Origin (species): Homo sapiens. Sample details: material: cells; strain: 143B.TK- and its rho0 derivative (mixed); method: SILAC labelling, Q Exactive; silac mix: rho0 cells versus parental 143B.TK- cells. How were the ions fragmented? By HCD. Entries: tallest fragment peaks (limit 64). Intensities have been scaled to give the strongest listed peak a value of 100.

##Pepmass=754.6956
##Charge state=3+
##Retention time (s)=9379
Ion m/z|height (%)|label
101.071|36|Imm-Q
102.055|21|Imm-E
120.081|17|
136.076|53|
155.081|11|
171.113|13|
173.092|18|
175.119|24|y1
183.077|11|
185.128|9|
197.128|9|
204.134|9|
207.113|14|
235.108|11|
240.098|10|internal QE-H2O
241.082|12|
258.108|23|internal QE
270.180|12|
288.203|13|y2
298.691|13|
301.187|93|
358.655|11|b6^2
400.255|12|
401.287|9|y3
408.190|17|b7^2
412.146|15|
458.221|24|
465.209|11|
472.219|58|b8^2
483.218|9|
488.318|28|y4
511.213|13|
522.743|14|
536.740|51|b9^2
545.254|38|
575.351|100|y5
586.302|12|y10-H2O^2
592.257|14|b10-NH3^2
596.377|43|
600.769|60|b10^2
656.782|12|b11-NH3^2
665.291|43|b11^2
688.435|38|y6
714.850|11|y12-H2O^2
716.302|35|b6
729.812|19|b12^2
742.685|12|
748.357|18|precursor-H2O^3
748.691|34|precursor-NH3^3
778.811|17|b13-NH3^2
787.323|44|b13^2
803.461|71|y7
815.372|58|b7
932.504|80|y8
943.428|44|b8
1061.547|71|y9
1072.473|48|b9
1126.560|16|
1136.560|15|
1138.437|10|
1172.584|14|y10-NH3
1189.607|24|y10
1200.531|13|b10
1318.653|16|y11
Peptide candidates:
1. PSDRMEVQEQEEDISSLIR via the M+1 peak - probable
Chemical formula: C92H153N27O37S; Theoretical neutral mass: 2260.0641 Da; Cleavages seen: 13 of 18; Source protein: DNA-dependent protein kinase catalytic subunit (PRKDC, P78527); Protein's organism: Homo sapiens; Precursor neutral mass: 2261.065 Da (M+1 peak)